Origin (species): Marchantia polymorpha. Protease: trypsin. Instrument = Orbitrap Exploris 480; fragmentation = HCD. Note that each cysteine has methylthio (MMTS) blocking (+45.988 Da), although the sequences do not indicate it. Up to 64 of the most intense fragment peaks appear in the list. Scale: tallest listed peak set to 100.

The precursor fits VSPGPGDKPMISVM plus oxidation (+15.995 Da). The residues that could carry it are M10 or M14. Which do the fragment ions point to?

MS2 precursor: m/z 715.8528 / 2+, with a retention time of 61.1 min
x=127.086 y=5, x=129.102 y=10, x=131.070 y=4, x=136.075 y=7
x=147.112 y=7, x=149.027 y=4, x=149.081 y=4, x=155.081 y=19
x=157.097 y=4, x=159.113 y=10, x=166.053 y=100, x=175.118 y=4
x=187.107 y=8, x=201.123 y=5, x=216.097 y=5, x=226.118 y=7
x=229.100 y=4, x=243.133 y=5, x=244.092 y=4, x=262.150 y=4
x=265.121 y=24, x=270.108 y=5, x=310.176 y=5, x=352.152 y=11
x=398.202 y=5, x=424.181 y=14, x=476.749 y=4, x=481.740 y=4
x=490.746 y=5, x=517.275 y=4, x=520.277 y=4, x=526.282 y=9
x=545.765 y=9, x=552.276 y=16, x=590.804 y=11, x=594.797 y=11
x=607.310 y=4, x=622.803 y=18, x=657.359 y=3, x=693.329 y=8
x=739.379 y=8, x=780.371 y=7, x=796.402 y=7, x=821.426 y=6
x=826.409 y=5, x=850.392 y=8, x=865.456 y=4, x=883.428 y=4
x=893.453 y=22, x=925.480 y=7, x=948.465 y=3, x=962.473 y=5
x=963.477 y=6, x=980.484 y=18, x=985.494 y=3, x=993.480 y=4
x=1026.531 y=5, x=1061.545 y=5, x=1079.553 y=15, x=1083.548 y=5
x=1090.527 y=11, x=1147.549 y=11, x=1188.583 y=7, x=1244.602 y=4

Agreement with y1 at 166.053, y2 at 265.121 and b11 at 1079.553 is found for M14 but not for M10. The answer is M14, corresponding to VSPGPGDKPMISVM(+15.99).

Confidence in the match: very high
Assignments:
  166.053 y1
  265.121 y2
  352.152 y3
  693.329 y6
  821.426 y7
  993.480 y9
  1090.527 y10
  545.765 y10^2
  1147.549 y11
  1244.602 y12
  622.803 y12^2
  187.107 b2
  1079.553 b11
  201.123 y2-64
  1026.531 y10-64
  1083.548 y11-64
  590.804 y12-64^2
  948.465 b10-18
  1061.545 b11-18
  159.113 a2
  127.086 int(PG-28)
  155.081 int(PG)
  229.100 int(PM)
  270.108 int(PGD)
  398.202 int(PGDK)
  424.181 int(PGPGD)
  552.276 int(PGPGDK)